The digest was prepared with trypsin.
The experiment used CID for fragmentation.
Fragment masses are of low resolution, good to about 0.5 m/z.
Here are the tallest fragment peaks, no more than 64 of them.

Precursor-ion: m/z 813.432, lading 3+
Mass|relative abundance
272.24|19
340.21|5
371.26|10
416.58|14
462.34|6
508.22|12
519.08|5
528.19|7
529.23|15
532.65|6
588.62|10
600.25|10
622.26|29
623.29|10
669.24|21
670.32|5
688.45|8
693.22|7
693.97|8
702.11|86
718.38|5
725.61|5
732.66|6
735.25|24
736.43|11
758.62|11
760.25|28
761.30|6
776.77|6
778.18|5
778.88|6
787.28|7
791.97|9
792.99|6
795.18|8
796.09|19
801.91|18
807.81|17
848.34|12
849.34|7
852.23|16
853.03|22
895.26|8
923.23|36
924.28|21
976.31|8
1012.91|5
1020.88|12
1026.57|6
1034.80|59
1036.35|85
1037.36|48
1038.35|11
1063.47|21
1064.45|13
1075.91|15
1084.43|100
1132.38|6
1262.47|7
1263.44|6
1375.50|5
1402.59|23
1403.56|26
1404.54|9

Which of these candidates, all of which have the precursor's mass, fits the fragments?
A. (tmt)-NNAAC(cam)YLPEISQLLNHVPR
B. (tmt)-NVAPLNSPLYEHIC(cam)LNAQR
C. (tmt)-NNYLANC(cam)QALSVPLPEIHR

A - (tmt)-NNAAC(cam)YLPEISQLLNHVPR.

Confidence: 99%
Matched peaks: y2 at 272.24; y3 at 371.26; y4 at 508.22; y5 at 622.26; y6 at 735.25; y7 at 848.34; y8 at 976.31; y9 at 1063.47; y10 2+ at 588.62; y12 at 1402.59; y12 2+ at 702.11; y13 2+ at 758.62; b3 at 529.23; b4 at 600.25; b5 at 760.25; b6 at 923.23; b7 at 1036.35; b9 at 1262.47; b10 at 1375.50; b10 2+ at 688.45; b12 2+ at 796.09; b13 2+ at 852.23; b16 2+ at 1034.80; b17 2+ at 1084.43; b18 2+ at 1132.38; y6-NH3 at 718.38; a6 at 895.26; y5 isotope at 623.29; y6 isotope at 736.43; b5 isotope at 761.30; y7 isotope at 849.34; b6 isotope at 924.28; b7 isotope at 1037.36; y9 isotope at 1064.45; b9 isotope at 1263.44